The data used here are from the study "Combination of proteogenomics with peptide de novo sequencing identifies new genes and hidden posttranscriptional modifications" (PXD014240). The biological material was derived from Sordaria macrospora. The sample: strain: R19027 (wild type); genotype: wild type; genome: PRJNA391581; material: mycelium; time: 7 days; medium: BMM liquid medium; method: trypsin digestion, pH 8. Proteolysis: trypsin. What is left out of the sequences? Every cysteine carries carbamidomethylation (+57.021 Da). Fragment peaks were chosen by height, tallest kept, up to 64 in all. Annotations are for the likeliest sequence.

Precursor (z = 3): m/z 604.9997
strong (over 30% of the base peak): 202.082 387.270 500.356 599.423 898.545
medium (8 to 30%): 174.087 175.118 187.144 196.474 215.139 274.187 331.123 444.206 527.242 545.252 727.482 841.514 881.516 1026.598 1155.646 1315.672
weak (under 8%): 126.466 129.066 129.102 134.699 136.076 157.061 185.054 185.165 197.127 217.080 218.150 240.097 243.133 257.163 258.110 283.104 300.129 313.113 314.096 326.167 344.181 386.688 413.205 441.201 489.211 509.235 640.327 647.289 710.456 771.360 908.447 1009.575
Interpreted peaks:
175.118 y1
274.187 y2
387.270 y3
500.356 y4
599.423 y5
727.482 y6
841.514 y7
898.545 y8
1026.598 y9
1155.646 y10
202.082 b2
331.123 b3
444.206 b4
545.252 b5
257.163 y2-NH3
710.456 y6-NH3
881.516 y8-NH3
1009.575 y9-NH3
185.054 b2-NH3
313.113 b3-H2O
314.096 b3-NH3
527.242 b5-H2O
640.327 b6-H2O
174.087 a2
187.144 int. IT-CO
197.127 int. IT-H2O
215.139 int. IT
217.080 int. SE
240.097 int. EQ-H2O
243.133 int. EI
258.110 int. EQ
300.129 int. QGN
344.181 int. EIT
Proposed peptide: NSEITLEQGNQVIIVR
Assignment confidence: almost certain, 99%
PTMs: none; Molecular formula: C77H133N23O27; Monoisotopic mass: 1811.9741 Da; Taxon: Sordaria macrospora; Precursor neutral mass: 1811.977 Da